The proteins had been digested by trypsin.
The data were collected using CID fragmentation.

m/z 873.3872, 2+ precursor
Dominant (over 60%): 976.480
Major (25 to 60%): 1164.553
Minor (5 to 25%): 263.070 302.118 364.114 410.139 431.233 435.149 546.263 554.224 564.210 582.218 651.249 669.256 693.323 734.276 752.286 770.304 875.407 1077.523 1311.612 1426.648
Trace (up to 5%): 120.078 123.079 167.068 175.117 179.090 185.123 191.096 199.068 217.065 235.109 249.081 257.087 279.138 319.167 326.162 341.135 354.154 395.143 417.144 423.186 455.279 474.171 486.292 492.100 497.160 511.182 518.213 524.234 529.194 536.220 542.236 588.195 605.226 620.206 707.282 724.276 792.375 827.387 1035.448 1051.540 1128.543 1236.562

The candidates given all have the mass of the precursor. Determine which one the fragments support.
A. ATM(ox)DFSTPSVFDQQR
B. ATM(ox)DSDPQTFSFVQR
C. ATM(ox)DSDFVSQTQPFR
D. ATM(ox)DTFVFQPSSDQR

Answer: A
Matching the b and y ions to the spectrum gives 13 for A, 5 for B, 4 for C and 4 for D.

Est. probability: 99%
Ion assignments: 175.117 -> y1 +R | 431.233 -> y3 +QQ | 546.263 -> y4 +D | 693.323 -> y5 +F | 976.480 -> y8 +PSV | 1077.523 -> y9 +T | 1164.553 -> y10 +S | 1311.612 -> y11 +F | 1426.648 -> y12 +D | 435.149 -> b4 | 582.218 -> b5 +F | 669.256 -> b6 +S | 770.304 -> b7 +T | 302.118 -> b3-18 | 417.144 -> b4-18 | 564.210 -> b5-18 | 651.249 -> b6-18 | 752.286 -> b7-18 | 1035.448 -> b10-18 | 554.224 -> a5 | 263.070 -> int M(ox)D | 364.114 -> int TM(ox)D | 511.182 -> int TM(ox)DF | 120.078 -> imm(F)